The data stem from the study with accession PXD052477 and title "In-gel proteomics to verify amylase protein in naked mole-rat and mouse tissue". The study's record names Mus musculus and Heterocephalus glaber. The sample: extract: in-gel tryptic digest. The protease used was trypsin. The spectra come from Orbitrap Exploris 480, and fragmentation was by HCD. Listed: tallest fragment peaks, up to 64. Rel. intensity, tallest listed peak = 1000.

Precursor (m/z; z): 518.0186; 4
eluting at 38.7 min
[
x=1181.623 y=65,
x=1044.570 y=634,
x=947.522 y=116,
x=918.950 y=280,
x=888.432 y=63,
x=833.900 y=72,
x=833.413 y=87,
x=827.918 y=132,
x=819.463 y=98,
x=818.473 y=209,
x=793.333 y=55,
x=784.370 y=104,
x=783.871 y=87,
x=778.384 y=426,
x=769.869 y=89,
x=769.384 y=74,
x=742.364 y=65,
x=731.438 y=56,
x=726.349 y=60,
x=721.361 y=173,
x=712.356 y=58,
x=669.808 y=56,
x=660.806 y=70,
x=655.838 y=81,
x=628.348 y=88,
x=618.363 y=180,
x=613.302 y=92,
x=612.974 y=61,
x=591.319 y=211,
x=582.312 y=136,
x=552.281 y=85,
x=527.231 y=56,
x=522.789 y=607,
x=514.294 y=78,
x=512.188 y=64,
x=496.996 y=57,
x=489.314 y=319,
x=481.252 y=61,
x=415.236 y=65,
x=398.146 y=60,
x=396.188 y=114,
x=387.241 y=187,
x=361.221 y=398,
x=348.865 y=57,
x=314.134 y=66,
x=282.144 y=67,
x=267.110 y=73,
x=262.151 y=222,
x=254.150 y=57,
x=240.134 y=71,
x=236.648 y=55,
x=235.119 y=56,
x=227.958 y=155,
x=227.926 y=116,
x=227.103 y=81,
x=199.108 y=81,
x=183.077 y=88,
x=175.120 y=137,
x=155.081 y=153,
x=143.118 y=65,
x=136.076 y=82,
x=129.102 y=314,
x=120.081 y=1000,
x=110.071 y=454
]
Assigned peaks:
mz,ion
175.120,y1
262.151,y2
361.221,y3
489.314,y4
618.363,y5
731.438,y6
818.473,y7
947.522,y8
1044.570,y9
522.789,y9 2+
348.865,y9 3+
1181.623,y10
591.319,y10 2+
655.838,y11 2+
721.361,y12 2+
778.384,y13 2+
827.918,y14 2+
552.281,y14 3+
481.252,y17 4+
415.236,b4
514.294,b5
628.348,b6
888.432,b8
669.808,b12 2+
726.349,b13 2+
236.648,y4-NH3 2+
582.312,y10-H2O 2+
712.356,y12-H2O 2+
769.384,y13-H2O 2+
769.869,y13-NH3 2+
742.364,b7-NH3
660.806,b12-H2O 2+
387.241,a4
155.081,internal-T[Dehydrated]A
199.108,internal-PE-CO
227.103,internal-PE
235.119,internal-HP
254.150,internal-T[Dehydrated]AV
267.110,internal-EH
314.134,internal-PES
110.071,Imm-H
120.081,Imm-F
Candidates: {"FLT[Dehydrated]AVNMEHPESLEKVSR": "strong, 85%", "none of these": "very weak, 15%"}
Modifications: dehydration on T3; Formula: C91H145N25O28S; Intensity explained: 77%; Cleavages seen: 15 of 17; Protein's organism: Heterocephalus glaber; Neutral mass: 2068.045 Da